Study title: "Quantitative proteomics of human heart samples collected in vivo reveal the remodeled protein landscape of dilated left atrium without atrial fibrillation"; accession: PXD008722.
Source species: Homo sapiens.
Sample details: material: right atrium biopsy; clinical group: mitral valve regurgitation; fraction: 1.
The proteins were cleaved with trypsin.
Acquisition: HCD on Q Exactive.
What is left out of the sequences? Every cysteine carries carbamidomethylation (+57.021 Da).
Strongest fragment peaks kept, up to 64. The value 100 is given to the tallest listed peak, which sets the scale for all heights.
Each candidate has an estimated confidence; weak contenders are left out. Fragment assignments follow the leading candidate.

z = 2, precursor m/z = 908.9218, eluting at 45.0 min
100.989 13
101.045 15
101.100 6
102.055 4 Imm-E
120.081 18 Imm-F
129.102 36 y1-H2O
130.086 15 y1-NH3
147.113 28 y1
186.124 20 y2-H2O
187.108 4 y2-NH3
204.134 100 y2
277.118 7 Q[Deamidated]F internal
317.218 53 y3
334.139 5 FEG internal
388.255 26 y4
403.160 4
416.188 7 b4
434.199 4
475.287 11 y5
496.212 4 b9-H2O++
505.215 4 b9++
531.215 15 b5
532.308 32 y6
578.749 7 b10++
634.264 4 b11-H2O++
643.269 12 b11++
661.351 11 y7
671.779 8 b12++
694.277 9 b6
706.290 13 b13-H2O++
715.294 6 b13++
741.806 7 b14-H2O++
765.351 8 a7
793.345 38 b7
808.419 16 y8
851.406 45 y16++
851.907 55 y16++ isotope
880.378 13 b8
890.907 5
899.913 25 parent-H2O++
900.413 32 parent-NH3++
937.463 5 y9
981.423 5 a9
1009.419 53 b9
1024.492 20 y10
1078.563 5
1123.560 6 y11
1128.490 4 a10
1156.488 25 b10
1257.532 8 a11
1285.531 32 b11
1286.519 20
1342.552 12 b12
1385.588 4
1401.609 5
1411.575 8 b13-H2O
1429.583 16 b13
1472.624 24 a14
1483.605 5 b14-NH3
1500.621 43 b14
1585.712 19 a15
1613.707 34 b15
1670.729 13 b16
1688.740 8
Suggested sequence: DSGRDYVSQ[Deamidated]FEGSALGK
Conf.: 99%
Modified residues: deamidation on Q9 | Monoisotopic mass: 1815.8275 Da | Mass error: +0.8 ppm | Bonds covered: 14 of 16 | Protein: Apolipoprotein A-I (APOA1, P02647) | Precursor neutral mass: 1815.829 Da | Stretches of unproven order: S2-R4